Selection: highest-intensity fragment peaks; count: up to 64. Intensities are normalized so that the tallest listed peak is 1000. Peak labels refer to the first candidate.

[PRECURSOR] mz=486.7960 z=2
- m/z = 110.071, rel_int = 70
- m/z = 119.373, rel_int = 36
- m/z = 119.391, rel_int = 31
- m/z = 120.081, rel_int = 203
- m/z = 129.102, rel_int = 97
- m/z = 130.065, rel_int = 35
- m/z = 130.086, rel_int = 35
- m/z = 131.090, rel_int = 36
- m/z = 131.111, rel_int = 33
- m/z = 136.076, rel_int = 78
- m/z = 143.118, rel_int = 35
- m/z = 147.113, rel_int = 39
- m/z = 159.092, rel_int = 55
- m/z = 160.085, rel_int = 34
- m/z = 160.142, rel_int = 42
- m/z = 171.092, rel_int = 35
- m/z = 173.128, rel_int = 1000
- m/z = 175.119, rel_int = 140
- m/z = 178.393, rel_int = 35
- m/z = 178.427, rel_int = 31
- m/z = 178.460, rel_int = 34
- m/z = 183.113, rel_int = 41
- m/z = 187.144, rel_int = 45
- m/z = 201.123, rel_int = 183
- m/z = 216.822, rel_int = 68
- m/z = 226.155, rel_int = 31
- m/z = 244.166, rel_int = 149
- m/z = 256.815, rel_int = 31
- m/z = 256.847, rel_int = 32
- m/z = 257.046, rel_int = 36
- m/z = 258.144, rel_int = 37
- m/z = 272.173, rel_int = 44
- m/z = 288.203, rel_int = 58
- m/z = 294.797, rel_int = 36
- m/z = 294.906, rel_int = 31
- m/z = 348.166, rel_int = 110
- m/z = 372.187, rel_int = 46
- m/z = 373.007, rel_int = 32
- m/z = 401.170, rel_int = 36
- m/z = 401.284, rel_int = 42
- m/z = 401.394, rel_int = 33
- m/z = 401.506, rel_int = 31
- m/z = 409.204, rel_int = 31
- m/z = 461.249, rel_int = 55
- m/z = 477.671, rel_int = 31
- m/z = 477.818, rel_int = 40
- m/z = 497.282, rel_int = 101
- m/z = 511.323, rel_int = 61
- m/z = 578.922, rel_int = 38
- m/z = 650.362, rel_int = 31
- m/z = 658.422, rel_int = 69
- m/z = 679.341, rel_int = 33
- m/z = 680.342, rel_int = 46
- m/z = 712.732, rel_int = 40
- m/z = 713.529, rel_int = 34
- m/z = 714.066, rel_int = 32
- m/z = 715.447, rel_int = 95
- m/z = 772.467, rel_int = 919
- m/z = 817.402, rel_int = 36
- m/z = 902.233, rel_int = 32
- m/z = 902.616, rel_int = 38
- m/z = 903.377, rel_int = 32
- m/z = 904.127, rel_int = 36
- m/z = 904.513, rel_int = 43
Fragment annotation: 175.119 -> y1, 288.203 -> y2, 401.284 -> y3, 658.422 -> y6, 715.447 -> y7, 772.467 -> y8, 201.123 -> b2, 258.144 -> b3, 372.187 -> b5, 183.113 -> b2-H2O, 173.128 -> a2
Shortlist:
* SLGGGLSILR, probability 0.99
Monoisotopic mass: 971.5764 Da; Mass error: +1.1 ppm; Share of listed intensity explained: 51%; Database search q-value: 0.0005; Observed mass: 971.577 Da

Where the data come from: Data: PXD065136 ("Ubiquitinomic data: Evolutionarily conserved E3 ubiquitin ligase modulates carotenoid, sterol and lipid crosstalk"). Sample species: Phaffia rhodozyma. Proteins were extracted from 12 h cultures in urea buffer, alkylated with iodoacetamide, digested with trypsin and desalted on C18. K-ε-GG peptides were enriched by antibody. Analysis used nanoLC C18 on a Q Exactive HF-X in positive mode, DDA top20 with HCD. The sample: strain: CBS 6938; material: cells; time: 12 h culture; extract: K-ε-GG ubiquitin remnant peptide enrichment. The sample was digested using trypsin. The mass spectrometer used was Q Exactive HF-X, with HCD as the fragmentation method.